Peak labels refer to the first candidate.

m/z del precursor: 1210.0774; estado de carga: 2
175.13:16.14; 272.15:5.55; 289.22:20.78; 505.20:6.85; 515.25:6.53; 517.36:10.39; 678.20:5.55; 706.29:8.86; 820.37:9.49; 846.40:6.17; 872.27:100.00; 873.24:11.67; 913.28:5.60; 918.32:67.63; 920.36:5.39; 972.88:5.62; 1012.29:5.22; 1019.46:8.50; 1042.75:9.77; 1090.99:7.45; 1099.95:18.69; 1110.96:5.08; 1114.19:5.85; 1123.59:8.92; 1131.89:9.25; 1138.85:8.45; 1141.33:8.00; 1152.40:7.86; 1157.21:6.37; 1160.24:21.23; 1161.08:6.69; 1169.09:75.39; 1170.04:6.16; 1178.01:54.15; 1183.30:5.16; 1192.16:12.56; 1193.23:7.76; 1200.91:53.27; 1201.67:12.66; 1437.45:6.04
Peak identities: y1 at 175.13, y2 at 289.22, y4 at 517.36, y8 at 913.28, b6 at 706.29, b8 at 918.32, a6 at 678.20, precursor-H2O²⁺ at 1200.91
Ranked matches:
1. LGESYRPDGM(+15.99)RPMPIGEVENR | 65%
2. LGESYRPDGMRPM(+15.99)PIGEVENR | 25%
These differ only in where the modification sits.
Protein: Uncharacterized protein (SPN3US_0060, G5DEF3)
Protein positions: 94-114
Taxon: Salmonella phage

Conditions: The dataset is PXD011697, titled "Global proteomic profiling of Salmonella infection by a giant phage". Sample species: Salmonella phage SPN3US. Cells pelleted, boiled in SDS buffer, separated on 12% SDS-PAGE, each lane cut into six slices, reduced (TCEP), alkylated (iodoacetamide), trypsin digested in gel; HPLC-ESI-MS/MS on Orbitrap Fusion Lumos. Conditions of this sample: material: cells; medium: M9CA medium with glucose. Digestion of the proteins employed trypsin. Data were collected on Orbitrap Fusion Lumos. Low-resolution MS/MS; allow 0.5 m/z on fragment masses.